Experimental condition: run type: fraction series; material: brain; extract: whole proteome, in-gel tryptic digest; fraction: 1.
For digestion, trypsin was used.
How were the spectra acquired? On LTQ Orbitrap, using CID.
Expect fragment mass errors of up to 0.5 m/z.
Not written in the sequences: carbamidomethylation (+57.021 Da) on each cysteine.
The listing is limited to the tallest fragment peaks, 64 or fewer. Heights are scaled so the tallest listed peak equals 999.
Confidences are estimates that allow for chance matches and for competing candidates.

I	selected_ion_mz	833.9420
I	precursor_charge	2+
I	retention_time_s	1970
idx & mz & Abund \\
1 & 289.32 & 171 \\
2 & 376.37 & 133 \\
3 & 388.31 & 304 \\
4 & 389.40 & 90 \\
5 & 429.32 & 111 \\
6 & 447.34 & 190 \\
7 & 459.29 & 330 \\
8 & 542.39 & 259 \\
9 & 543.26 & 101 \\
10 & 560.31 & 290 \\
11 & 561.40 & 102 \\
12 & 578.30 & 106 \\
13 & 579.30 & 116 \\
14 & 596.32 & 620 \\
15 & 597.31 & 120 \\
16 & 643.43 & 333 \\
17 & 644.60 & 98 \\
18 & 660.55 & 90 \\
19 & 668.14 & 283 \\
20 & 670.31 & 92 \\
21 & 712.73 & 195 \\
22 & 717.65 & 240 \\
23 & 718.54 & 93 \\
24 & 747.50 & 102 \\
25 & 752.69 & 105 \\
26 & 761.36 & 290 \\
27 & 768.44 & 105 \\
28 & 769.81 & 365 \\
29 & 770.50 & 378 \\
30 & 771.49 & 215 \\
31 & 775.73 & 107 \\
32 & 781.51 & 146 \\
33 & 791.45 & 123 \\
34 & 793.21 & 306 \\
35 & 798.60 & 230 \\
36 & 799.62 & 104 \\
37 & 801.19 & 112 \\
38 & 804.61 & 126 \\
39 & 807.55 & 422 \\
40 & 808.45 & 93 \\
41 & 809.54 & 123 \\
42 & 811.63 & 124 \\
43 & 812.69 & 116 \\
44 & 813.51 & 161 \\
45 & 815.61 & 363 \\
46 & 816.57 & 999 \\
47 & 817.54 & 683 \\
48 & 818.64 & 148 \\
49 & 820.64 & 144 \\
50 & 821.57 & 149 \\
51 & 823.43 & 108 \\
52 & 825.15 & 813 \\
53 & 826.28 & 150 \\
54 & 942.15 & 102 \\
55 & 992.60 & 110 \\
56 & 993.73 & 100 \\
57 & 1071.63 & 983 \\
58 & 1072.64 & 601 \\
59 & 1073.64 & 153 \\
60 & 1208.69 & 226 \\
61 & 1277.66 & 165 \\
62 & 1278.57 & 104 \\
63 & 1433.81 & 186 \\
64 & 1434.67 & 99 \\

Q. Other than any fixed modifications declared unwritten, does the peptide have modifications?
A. No, none.

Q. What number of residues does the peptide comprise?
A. 16 residues.

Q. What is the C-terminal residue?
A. Lysine (K).

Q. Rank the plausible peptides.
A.
* KDNTHPAEVTALGVSK, very high

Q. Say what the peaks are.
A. y_11 (1071.63), y_12 +H (1208.69), y_15^2+ +DNT (769.81), b_4 (459.29), b_5 +H (596.32), b_9 (992.60), b_12 +TAL (1277.66), b_14 +GV (1433.81), b_5-18 (578.30), b_5-17 (579.30), parent-18^2+ (825.15), b_5 M+1 (597.31), y_11 M+1 (1072.64), b_12 M+1 (1278.57), b_14 M+1 (1434.67)

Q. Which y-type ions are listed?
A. y11, y12 and y15.

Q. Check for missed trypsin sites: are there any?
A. Missed sites: 1, after K1.